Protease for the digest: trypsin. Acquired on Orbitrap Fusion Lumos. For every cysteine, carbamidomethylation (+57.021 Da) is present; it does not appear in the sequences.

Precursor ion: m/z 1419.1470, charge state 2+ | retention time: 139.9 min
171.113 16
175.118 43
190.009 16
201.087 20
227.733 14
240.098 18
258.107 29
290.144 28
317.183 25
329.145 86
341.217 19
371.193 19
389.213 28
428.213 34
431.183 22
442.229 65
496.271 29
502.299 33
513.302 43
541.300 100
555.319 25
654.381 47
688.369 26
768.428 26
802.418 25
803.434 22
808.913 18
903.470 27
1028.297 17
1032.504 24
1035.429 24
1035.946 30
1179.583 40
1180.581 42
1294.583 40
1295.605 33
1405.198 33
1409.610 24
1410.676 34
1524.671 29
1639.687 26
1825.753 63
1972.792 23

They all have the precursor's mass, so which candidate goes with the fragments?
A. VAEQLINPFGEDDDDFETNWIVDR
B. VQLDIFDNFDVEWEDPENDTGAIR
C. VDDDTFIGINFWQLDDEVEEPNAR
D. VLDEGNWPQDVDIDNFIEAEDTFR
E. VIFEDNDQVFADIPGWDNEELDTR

Answer: A
Matched fragment ions of the b and y series: 21 for A, 2 for B, 1 for C, 1 for D and 1 for E.

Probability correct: 0.99
Peak identities:
- 175.118: y1
- 290.144: y2
- 389.213: y3
- 502.299: y4
- 688.369: y5
- 802.418: y6
- 903.470: y7
- 1032.504: y8
- 1179.583: y9
- 1294.583: y10
- 1409.610: y11
- 1524.671: y12
- 1639.687: y13
- 1825.753: y15
- 1972.792: y16
- 1035.429: y17^2+
- 171.113: b2
- 428.213: b4
- 541.300: b5
- 654.381: b6
- 768.428: b7
- 1180.581: b11-18
- 1295.605: b12-18
- 1410.676: b13-18
- 513.302: a5
- 201.087: internal-AE
- 240.098: internal-EQ-18
- 258.107: internal-EQ
- 329.145: internal-AEQ
- 341.217: internal-LIN
- 371.193: internal-EQL
- 442.229: internal-AEQL